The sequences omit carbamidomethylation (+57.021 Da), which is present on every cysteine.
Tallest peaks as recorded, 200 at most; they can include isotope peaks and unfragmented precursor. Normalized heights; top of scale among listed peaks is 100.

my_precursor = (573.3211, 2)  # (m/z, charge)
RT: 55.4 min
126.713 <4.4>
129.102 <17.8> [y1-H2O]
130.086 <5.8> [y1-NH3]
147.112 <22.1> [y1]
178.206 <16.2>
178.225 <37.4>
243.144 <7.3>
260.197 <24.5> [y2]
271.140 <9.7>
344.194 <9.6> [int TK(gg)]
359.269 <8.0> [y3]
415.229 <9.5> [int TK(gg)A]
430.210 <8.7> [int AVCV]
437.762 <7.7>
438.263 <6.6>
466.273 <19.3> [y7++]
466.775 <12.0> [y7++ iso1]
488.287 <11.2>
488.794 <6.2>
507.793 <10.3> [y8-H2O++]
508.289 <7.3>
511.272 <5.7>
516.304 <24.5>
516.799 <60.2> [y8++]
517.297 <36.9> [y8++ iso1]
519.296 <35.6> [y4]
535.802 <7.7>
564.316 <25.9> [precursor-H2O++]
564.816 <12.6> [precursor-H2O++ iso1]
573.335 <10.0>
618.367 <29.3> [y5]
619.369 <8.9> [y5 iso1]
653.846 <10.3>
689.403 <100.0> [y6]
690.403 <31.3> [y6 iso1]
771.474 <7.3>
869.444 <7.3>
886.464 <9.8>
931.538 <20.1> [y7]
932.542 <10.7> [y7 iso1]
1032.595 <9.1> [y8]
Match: (ac)-ATK(gg)AVCVLK [secure, 99%]
Mass error: +0.2 ppm; Matched intensity: 73%; From protein: Superoxide dismutase [Cu-Zn] (SOD1, P00441); Location: 2-10; Precursor neutral mass: 1144.628 Da

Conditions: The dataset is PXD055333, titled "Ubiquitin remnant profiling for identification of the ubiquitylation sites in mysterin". Sample from Homo sapiens. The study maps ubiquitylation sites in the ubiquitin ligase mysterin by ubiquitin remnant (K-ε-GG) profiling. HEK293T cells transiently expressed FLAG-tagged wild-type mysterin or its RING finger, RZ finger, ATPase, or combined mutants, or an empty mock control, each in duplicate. The sample: strain: HEK293T; material: cells; genotype: mysterin RING finger and ATPase mutant (H4014N/K2426A/K2775A) overexpression; extract: K-ε-GG ubiquitin remnant peptide enrichment. The protein sample was treated with trypsin for digestion. Which instrument and fragmentation? Orbitrap Fusion Lumos and HCD.